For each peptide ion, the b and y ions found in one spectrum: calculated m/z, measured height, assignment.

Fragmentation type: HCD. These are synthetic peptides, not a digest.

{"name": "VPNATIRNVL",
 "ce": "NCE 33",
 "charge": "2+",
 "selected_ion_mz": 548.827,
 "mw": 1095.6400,
 "mz": [132.102, 197.128, 231.170, 311.171, 376.724, 382.208, 433.746, 483.280, 499.293, 501.314, 614.398, 715.446, 786.483, 866.484, 900.526, 965.553, 997.579],
 "i": [0.052, 0.101, 0.019, 0.044, 0.005, 0.042, 0.240, 0.028, 0.866, 0.123, 0.201, 0.405, 0.569, 0.086, 1.000, 0.012, 0.278],
 "ann": ["y1", "b2", "y2", "b3", "b7(2+)", "b4", "b8(2+)", "b9(2+)", "y9(2+)", "y4", "y5", "y6", "y7", "b8", "y8", "b9", "y9"]}

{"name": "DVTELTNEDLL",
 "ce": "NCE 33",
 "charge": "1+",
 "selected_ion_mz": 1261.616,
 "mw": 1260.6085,
 "mz": [215.103, 245.186, 316.150, 360.213, 445.193, 558.277, 603.298, 659.325, 704.346, 773.368, 902.410, 1017.437, 1130.521],
 "i": [0.410, 0.053, 0.446, 0.023, 1.000, 0.496, 0.025, 0.371, 0.030, 0.038, 0.235, 0.030, 0.032],
 "ann": ["b2", "y2", "b3", "y3", "b4", "b5", "y5", "b6", "y6", "b7", "b8", "b9", "b10"]}

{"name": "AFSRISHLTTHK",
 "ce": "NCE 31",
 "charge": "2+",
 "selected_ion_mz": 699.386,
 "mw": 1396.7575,
 "mz": [147.113, 219.113, 284.172, 385.219, 400.214, 456.756, 462.246, 486.267, 507.280, 557.804, 590.333, 599.351, 626.333, 662.362, 663.867, 736.410, 799.421, 823.442, 912.505, 1013.553, 1114.600, 1251.659],
 "i": [0.400, 0.079, 1.000, 0.444, 0.150, 0.117, 0.146, 0.480, 0.191, 0.116, 0.240, 0.132, 0.693, 0.167, 0.102, 0.107, 0.395, 0.085, 0.663, 0.491, 0.885, 0.232],
 "ann": ["y1", "b2", "y2", "y3", "b7(2+)", "b8(2+)", "b4", "y4", "b9(2+)", "b10(2+)", "y10(2+)", "y5", "b11(2+)", "b6", "y11(2+)", "y6", "b7", "y7", "b8", "b9", "b10", "b11"]}

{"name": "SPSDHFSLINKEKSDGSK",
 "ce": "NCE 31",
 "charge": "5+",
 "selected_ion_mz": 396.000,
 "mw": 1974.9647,
 "mz": [147.113, 185.092, 234.145, 272.124, 291.166, 336.143, 375.685, 379.659, 406.193, 435.905, 439.733, 493.225, 496.754, 530.614, 553.296, 568.957, 597.967, 609.838, 621.320, 671.278, 726.888, 750.363, 878.458, 992.501],
 "i": [1.000, 0.270, 0.815, 0.037, 0.325, 0.179, 0.022, 0.029, 0.089, 0.035, 0.126, 0.219, 0.202, 0.054, 0.141, 0.022, 0.048, 0.055, 0.149, 0.055, 0.032, 0.141, 0.039, 0.047],
 "ann": ["y1", "b2", "y2", "b3", "y3", "b6(2+)", "y7(2+)", "b7(2+)", "y4", "y12(3+)", "y8(2+)", "y5", "y9(2+)", "y14(3+)", "y10(2+)", "y15(3+)", "y16(3+)", "y11(2+)", "y6", "b6", "y13(2+)", "y7", "y8", "y9"]}